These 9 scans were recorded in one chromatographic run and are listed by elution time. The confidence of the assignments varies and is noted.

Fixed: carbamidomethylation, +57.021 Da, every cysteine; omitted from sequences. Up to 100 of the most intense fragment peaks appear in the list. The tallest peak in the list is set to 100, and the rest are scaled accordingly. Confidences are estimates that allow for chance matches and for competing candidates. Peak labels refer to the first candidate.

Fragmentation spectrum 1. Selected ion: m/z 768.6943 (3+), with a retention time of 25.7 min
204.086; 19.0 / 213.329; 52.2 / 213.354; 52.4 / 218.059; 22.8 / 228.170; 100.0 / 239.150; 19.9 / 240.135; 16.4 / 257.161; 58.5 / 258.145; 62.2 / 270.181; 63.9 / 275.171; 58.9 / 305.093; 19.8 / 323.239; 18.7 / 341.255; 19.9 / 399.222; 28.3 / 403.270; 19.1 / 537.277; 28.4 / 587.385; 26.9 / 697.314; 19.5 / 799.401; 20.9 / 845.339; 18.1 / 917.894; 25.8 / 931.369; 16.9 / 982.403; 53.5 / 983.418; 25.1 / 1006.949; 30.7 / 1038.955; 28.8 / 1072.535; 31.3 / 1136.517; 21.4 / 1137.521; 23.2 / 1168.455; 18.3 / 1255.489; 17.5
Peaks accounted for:
y2	275.171
y3	403.270
y5	587.385
y10	1136.517
y16++	917.894
y17++	982.403
y18++	1038.955
b2	228.170
b3	341.255
y2-H2O	257.161
y2-NH3	258.145
b3-H2O	323.239
b18-NH3++	1006.949
y10 iso1	1137.521
Peptide candidates:
  VKLESQ[+0.9840]EDTHGDDM[+15.9949]DALKQK: likely
Precursor neutral mass: 2303.061 Da

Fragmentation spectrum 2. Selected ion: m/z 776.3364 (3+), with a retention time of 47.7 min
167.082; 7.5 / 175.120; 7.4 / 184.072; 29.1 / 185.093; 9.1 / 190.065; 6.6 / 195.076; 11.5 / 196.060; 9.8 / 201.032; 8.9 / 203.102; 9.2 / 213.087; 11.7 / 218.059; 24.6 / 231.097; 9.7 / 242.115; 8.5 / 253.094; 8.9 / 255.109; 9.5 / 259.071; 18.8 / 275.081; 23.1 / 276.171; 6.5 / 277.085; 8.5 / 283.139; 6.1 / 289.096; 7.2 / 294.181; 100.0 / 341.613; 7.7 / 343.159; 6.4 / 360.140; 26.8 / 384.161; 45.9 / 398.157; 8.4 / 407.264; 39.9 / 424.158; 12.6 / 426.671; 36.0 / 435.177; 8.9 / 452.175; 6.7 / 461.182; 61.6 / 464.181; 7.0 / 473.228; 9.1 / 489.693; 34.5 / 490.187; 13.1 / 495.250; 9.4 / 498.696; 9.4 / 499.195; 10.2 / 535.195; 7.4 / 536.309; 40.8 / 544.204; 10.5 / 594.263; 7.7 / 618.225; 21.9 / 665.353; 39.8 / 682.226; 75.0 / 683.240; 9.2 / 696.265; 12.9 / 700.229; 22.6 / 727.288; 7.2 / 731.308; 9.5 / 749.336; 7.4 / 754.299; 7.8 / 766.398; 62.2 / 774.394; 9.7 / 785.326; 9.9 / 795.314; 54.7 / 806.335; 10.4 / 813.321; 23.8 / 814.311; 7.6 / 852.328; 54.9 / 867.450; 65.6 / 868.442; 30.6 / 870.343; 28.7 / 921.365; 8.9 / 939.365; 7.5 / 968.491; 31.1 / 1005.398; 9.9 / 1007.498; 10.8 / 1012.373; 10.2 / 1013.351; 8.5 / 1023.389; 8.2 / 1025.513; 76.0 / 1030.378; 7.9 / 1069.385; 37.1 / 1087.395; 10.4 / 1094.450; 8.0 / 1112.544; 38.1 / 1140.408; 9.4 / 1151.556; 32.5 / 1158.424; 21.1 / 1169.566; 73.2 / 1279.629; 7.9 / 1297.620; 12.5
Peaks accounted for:
y2	294.181
y3	407.264
y4	536.309
y5	665.353
b2	277.085
y2-H2O	276.171
b2-CH4SO	213.087
b2-H2O	259.071
Peptide candidates:
  EM[+15.9949]EAHDLGCGAGGGTNSEEIFK with an M+2 precursor: possible
Precursor neutral mass: 2325.987 Da (M+2 peak)

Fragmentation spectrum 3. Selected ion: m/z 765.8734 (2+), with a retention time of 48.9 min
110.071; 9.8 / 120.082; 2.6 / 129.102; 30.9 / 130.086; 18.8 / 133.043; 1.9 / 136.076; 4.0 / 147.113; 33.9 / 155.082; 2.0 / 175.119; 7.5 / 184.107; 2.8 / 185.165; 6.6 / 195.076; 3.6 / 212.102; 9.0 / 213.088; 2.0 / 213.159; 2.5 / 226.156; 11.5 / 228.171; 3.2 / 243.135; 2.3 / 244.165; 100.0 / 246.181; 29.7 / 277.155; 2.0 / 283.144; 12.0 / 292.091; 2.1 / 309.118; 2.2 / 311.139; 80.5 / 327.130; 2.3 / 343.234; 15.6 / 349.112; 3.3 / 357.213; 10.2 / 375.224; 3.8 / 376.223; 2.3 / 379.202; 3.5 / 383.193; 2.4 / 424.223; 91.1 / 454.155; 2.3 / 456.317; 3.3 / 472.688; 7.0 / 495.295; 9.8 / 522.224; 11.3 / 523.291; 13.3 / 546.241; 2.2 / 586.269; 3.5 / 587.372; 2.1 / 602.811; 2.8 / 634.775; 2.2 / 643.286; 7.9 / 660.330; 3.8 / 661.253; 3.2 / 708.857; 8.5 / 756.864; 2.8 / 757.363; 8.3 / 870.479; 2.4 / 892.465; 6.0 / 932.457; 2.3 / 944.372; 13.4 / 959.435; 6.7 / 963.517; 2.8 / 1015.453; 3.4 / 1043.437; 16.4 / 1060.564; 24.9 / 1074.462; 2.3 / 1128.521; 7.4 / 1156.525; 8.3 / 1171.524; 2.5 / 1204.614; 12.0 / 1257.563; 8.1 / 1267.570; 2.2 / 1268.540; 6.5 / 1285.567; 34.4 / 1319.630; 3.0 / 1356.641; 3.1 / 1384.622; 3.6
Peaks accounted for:
y1	147.113
y2	246.181
y3	375.224
y5	587.372
y8	892.465
y9	963.517
y10	1060.564
y12	1204.614
y12++	602.811
y13	1319.630
y13++	660.330
y14++	708.857
b2	212.102
b3	327.130
b10	944.372
b11	1043.437
b12	1156.525
b13	1285.567
b14	1384.622
y1-H2O	129.102
y1-NH3	130.086
y2-H2O	228.171
y3-H2O	357.213
b2-NH3	195.076
b3-H2O	309.118
b5-NH3	454.155
b13-H2O	1267.570
b13-NH3	1268.540
a2	184.107
a14	1356.641
parent-H2O++	756.864
parent-NH3++	757.363
Peptide candidates:
  NPDGSPAPGEVIEVK plus a sodium ion in place of a proton (+21.982 Da), site not determined: probable
Precursor neutral mass: 1529.732 Da

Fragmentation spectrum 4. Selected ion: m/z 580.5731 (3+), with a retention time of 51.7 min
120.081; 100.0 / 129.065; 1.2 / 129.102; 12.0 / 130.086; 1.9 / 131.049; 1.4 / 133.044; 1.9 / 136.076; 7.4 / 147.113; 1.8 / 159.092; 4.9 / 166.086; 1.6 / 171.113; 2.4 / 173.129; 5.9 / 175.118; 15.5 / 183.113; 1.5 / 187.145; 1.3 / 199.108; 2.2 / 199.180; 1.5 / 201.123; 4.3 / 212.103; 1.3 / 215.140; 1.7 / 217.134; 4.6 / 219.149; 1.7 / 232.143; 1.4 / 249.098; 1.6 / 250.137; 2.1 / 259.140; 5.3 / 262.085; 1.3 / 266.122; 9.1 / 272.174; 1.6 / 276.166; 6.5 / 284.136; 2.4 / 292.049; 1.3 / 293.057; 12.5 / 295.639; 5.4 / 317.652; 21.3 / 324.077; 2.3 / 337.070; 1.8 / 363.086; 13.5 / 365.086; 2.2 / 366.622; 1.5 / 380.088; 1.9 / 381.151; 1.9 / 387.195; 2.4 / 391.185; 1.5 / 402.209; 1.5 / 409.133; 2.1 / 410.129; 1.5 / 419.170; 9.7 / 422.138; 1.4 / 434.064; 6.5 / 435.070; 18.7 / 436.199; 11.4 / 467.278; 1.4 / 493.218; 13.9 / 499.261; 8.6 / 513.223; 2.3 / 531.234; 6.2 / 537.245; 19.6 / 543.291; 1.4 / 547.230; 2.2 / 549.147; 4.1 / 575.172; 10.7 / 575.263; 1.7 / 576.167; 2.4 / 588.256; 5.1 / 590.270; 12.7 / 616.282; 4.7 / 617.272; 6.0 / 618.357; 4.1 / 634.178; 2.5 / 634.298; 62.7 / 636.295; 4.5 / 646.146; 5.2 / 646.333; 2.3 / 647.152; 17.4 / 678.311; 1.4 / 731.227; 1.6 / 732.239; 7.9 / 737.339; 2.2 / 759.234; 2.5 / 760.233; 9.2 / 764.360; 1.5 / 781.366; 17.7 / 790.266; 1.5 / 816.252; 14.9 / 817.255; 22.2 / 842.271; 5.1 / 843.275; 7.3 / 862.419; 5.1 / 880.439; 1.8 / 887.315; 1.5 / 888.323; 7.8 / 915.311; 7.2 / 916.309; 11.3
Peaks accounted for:
y1	175.118
y2	276.166
y3	436.199
y4	537.245
y5	634.298
y5++	317.652
y6	781.366
y6++	391.185
y7	880.439
b2	266.122
b3	434.064
b5	646.146
b6	759.234
y2-NH3	259.140
y3-NH3	419.170
y5-H2O	616.282
y5-NH3	617.272
y7-H2O	862.419
b2-NH3	249.098
b7-H2O	842.271
a6	731.227
internal PT-CO	171.113
internal TV-CO	173.129
internal TV-H2O	183.113
internal IT-CO	187.145
internal PT	199.108
internal TV	201.123
internal IT	215.140
internal TC	262.085
imm F	120.081
imm C(cam)	133.044
Peptide candidates:
  HQDPDITVFPTCTR plus an iron(III) ion in place of three protons (+52.911 Da), site not determined: probable
Precursor neutral mass: 1738.697 Da

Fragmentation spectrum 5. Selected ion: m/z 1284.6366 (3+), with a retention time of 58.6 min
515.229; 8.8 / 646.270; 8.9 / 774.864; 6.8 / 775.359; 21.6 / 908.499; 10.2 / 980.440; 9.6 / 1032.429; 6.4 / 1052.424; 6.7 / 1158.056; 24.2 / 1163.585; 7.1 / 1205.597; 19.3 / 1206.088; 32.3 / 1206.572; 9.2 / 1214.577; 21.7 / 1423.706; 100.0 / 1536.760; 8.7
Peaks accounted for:
y12	1163.585
y14	1423.706
y15	1536.760
b4	515.229
b5	646.270
b17++	980.440
b20++	1158.056
b21++	1214.577
b21-H2O++	1205.597
b21-NH3++	1206.088
Peptide candidates:
  TEFHMNQYNDRPGVQAAINKIPYTTGGTNTAEAIK with an M+1 precursor: possible
Precursor neutral mass: 3850.888 Da (M+1 peak)

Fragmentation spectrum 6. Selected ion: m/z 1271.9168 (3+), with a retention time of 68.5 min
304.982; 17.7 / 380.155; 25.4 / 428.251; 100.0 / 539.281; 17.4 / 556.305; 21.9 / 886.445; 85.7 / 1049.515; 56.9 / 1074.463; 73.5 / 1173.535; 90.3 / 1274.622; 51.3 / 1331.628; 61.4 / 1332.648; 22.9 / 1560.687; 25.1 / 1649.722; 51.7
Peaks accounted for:
y4	428.251
y5	556.305
y8	886.445
y9	1049.515
y11	1274.622
y12	1331.628
b10	1074.463
b11	1173.535
b15	1649.722
y5-NH3	539.281
Peptide candidates:
  VFICTGSDGHVPTYDPTGSVYNNGPQYGCIQPSPK with an M+1 precursor: possible
  VFICTGSDGHVPTYDPTGSVYNN[+0.9840]GPQYGCIQPSPK: unlikely
  VFICTGSDGHVPTYDPTGSVYN[+0.9840]NGPQYGCIQPSPK: unlikely
Precursor neutral mass: 3812.729 Da (M+1 peak)

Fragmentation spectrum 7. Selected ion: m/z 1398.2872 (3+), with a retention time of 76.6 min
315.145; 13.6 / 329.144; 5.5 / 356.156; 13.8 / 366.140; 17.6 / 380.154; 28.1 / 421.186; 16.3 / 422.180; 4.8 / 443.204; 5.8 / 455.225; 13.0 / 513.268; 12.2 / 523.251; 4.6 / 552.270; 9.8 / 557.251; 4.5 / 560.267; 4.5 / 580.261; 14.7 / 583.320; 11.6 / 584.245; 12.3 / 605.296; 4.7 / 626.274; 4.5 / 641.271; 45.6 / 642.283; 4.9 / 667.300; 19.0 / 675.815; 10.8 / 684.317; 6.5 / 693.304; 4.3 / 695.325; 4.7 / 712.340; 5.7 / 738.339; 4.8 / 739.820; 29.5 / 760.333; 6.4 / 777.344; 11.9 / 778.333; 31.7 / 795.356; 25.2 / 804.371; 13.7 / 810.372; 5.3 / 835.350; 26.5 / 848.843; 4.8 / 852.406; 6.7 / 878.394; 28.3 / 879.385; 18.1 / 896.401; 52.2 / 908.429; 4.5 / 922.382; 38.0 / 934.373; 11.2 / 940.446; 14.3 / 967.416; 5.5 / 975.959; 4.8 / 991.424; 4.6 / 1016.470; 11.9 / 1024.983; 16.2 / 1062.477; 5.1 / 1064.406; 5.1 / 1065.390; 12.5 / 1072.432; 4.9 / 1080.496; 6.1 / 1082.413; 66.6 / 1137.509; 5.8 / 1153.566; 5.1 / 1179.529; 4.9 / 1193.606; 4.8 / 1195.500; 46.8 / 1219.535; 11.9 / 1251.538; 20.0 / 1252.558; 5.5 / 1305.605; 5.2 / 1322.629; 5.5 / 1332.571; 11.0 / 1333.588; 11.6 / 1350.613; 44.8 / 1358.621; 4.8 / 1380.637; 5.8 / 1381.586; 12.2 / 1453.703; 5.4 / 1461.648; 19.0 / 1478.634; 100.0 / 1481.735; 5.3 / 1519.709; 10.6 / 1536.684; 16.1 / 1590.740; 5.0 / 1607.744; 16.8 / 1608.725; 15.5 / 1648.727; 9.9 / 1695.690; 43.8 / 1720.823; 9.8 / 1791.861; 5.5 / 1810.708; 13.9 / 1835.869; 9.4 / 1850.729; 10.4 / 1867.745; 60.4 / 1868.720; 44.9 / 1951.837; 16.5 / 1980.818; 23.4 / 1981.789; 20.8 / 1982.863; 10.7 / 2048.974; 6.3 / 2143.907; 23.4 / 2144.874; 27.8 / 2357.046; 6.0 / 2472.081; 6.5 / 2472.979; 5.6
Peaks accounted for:
y3	421.186
y4	584.245
y5	641.271
y6	778.333
y7	835.350
y8	922.382
y9	1082.413
y10	1195.500
y11	1381.586
y12	1478.634
y12++	739.820
y14	1695.690
y15	1810.708
y16	1867.745
y16++	934.373
y17	1980.818
y18	2143.907
y18++	1072.432
y29++	1648.727
b2	315.145
b3	443.204
b4	580.261
b5	667.300
b6	795.356
b7	896.401
b9	1080.496
b10	1137.509
b11	1251.538
b11++	626.274
b12	1350.613
b12++	675.815
b13	1536.684
b14	1607.744
b14++	804.371
b15	1720.823
b16	1835.869
b18	2048.974
b18++	1024.983
y9-H2O	1064.406
y9-NH3	1065.390
y16-NH3	1850.729
b6-H2O	777.344
b7-H2O	878.394
b7-NH3	879.385
b9-H2O	1062.477
b12-NH3	1333.588
b13-NH3++	760.333
b15-NH3++	852.406
b18-NH3++	1016.470
a4	552.270
a12	1322.629
internal DNV	329.144
internal PSGN	356.156
internal PSGNV	455.225
internal CPWL	557.251
Peptide candidates:
  WQQHSQTPSGNVWALDNVYLGDGCPWLCSGHGYCNK with an M+1 precursor: confident
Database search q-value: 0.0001
Precursor neutral mass: 4191.840 Da (M+1 peak)

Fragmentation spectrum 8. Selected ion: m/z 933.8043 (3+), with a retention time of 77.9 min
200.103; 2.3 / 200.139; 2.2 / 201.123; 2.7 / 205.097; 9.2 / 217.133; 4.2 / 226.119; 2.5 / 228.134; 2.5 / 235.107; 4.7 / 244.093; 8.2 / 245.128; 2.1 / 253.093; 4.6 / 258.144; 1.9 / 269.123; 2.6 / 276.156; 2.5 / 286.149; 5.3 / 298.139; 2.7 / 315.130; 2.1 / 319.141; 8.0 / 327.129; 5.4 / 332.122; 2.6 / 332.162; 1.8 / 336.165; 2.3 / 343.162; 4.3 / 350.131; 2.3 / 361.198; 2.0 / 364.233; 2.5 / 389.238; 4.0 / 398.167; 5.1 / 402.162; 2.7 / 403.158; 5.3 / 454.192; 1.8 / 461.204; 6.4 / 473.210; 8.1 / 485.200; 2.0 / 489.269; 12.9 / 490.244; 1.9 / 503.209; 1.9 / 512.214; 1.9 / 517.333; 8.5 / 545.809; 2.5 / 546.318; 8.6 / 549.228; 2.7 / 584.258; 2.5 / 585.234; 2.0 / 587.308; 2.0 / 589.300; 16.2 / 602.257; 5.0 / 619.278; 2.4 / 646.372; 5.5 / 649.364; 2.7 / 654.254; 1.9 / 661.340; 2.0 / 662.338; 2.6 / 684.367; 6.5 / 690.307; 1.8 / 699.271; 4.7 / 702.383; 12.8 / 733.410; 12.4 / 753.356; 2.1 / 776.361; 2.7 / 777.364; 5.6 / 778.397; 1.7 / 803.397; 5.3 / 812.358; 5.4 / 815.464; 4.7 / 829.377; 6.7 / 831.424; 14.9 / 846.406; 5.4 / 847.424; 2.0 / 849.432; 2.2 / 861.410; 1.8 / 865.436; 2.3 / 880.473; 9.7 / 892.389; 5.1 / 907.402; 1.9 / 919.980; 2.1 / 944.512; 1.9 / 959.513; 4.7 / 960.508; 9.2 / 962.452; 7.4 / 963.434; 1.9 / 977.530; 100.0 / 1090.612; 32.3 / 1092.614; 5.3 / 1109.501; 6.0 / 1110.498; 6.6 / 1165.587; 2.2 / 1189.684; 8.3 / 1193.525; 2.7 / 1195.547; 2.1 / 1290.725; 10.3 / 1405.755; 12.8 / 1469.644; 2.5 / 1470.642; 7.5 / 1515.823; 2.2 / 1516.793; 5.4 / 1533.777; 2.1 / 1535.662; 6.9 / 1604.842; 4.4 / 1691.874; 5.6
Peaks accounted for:
y2	276.156
y3	389.238
y4	517.333
y5	646.372
y6	733.410
y7	880.473
y8	977.530
y8++	489.269
y9	1090.612
y9++	545.809
y10	1189.684
y11	1290.725
y12	1405.755
y14	1604.842
y15	1691.874
y16++	919.980
b2	205.097
b3	319.141
b4	490.244
b5	619.278
b7	846.406
b10	1195.547
y2-H2O	258.144
y8-H2O	959.513
y8-NH3	960.508
y13-H2O	1515.823
y13-NH3	1516.793
b4-NH3	473.210
b5-NH3	602.257
b7-NH3	829.377
internal AQ	200.103
internal NI-CO	200.139
internal TV	201.123
internal PF-CO	217.133
internal NI	228.134
internal FS	235.107
internal EN	244.093
internal PF	245.128
internal NK[+43.0058]	286.149
internal AQD	315.130
internal DFS-H2O	332.122
internal PFS	332.162
internal NID	343.162
internal DFS	350.131
internal SAQD	402.162
internal PFSE	461.204
internal PFSEK	589.300
internal PFSEKL	702.383
Peptide candidates:
  GFNK[+43.0058]ENIDFSAQDTVLPFSEKLEK: probable
Precursor mass error: +5.3 ppm
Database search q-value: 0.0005
Precursor neutral mass: 2798.391 Da

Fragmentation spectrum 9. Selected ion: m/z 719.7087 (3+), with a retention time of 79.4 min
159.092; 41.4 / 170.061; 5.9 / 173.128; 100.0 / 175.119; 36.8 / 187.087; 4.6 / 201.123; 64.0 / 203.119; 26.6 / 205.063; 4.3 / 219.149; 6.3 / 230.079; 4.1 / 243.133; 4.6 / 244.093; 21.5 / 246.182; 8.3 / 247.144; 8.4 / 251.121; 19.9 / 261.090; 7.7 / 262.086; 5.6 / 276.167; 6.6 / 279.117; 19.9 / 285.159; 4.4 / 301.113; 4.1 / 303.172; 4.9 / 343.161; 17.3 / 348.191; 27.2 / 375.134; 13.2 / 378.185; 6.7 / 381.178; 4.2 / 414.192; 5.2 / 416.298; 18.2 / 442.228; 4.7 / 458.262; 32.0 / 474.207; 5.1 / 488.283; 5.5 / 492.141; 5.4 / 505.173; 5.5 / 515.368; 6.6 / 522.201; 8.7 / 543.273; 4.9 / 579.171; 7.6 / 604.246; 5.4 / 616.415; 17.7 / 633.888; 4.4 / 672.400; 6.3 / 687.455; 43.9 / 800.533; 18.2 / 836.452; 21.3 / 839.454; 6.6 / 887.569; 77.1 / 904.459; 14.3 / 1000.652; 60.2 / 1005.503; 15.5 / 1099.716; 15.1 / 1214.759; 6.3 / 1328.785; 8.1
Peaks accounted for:
y1	175.119
y3	416.298
y4	515.368
y5	616.415
y6	687.455
y7	800.533
y8	887.569
y15++	839.454
b2	201.123
b3	348.191
a2	173.128
internal FM-CO	251.121
internal FM	279.117
Peptide candidates:
  SLFMSDMN[+0.9840]DVKSIATVIKR with an M+1 precursor: likely
  SLFMSDMNDVKSIATVIKR with an M+2 precursor: unlikely
Precursor neutral mass: 2156.104 Da (M+1 peak)

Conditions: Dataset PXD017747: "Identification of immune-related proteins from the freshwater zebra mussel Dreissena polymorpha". The sample originates from Dreissena polymorpha. The digestion used trypsin. Mass spectrometer: Q Exactive HF.